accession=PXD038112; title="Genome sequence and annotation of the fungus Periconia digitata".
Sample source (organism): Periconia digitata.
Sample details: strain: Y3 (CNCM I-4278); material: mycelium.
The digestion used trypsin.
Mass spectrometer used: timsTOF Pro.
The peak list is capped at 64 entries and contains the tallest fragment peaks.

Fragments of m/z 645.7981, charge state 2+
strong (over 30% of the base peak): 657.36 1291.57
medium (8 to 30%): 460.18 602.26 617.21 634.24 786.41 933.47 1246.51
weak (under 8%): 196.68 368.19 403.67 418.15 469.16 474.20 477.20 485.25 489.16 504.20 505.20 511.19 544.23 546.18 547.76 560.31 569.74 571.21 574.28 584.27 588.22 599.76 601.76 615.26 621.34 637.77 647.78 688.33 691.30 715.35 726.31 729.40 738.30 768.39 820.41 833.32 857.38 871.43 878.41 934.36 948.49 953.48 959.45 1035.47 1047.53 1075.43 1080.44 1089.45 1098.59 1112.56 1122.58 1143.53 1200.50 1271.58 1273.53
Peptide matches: {"GADNFEPGTNLR": 0.90}
Theoretical neutral mass: 1289.6000 Da
Mass error: -14.2 ppm
Taxon: Periconia digitata
Precursor neutral mass: 1289.582 Da
Peaks accounted for:
477.20,a5
505.20,b5
560.31,y5
617.21,b6-NH3
634.24,b6
657.36,y6
768.39,y7-H2O
786.41,y7
933.47,y8
1047.53,y9